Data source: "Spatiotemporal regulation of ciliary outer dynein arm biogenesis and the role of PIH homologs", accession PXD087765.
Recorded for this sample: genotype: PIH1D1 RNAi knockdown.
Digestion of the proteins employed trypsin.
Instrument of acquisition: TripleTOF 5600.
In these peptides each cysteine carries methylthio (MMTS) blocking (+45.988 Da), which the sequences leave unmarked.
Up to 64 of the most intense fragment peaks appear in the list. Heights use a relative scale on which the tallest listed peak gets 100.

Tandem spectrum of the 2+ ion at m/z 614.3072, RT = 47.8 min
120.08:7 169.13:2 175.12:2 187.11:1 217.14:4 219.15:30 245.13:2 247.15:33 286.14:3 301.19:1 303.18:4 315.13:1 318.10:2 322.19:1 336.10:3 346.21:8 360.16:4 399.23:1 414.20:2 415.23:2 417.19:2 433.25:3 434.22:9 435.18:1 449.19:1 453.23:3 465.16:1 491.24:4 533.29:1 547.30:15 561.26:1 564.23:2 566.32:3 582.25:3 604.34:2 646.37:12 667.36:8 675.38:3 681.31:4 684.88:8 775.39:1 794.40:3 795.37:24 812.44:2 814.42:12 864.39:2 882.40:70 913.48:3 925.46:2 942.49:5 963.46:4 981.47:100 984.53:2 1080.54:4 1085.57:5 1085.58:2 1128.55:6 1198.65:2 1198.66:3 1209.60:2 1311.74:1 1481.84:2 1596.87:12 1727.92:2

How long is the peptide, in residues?
The peptide is 10 residues long.

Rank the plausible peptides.
* FVVSCVIMQR, 99%

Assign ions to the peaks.
- 120.08: Imm-F
- 175.12: y(1)
- 187.11: internal-VS
- 217.14: internal-IM-28
- 219.15: a(2)
- 245.13: internal-IM
- 247.15: b(2)
- 303.18: y(2)
- 318.10: internal-VSC-18
- 336.10: internal-VSC
- 346.21: b(3)
- 415.23: b(4)-18
- 417.19: y(3)-17
- 433.25: b(4)
- 434.22: y(3)
- 449.19: internal-SCVI
- 491.24: y(8)^2+
- 547.30: y(4)
- 564.23: b(5)-18
- 582.25: b(5)
- 646.37: y(5)
- 681.31: b(6)
- 794.40: b(7)
- 795.37: y(6)
- 864.39: y(7)-18
- 882.40: y(7)
- 963.46: y(8)-18
- 981.47: y(8)
- 1080.54: y(9)

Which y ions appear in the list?
y1, y2, y3, y4, y5, y6, y7, y8 and y9.

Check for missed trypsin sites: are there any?
No missed cleavages.

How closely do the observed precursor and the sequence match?
A theoretical m/z of 614.3060 puts the error at +2.0 ppm.

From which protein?
Dynein light chain, putative (Tb11.02.1135, Q386E6), residues 65 to 74.